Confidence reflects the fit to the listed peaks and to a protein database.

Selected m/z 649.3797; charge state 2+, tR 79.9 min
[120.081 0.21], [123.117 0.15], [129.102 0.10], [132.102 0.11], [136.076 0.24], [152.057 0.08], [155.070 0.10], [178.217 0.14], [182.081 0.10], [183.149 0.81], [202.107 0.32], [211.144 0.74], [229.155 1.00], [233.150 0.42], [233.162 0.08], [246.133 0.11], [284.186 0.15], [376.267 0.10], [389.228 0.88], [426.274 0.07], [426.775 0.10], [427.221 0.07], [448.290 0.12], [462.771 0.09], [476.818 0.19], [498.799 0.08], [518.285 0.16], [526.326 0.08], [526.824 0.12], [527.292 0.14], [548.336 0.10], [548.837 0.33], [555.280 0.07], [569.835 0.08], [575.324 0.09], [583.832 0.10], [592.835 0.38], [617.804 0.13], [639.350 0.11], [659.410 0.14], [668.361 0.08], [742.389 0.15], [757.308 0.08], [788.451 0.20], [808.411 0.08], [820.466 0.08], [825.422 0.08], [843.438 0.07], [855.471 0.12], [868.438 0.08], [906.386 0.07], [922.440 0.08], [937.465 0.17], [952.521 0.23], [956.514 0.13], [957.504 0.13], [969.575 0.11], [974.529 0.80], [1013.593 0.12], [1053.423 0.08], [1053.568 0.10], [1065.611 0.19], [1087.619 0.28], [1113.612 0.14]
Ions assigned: {"132.102": "y_1 +L", "233.150": "y_2 +T", "659.410": "y_6", "788.451": "y_7 +E", "974.529": "y_8 +W", "1087.619": "y_9 +I", "592.835": "y_10^2 +P", "211.144": "b_2 +LP", "639.350": "b_5 +IWE", "952.521": "b_8 +KAN", "1065.611": "b_9 +L", "583.832": "b_10^2 +T", "956.514": "y_8-18", "957.504": "y_8-17", "820.466": "b_7-18", "575.324": "b_10-17^2", "183.149": "a_2"}
Possible peptides:
#1 LPIWEKANLTL (prob. 99%)
Mods: none
Formula: C62H100N14O16
Share of listed intensity explained: 40%
Cleavages seen: 8 of 10
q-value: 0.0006
Protein: Asparagine synthetase domain-containing protein 1 (ASNSD1, Q9NWL6)
Organism: Homo sapiens
Neutral mass: 1296.745 Da
Stretches of unproven order: K6-N8

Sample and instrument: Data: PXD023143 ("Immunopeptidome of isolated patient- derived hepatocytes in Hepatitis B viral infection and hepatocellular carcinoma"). Source species: Homo sapiens. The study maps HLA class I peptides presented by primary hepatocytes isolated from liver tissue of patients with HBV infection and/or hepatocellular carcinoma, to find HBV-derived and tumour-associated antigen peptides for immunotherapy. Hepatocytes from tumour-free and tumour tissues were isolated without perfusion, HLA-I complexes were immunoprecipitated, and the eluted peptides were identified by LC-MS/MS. Recorded for this sample: extract: HLA-I bound peptides (immunoprecipitation). Prep note: protease digestion skipped. Run on Orbitrap Fusion Lumos, fragmented with HCD.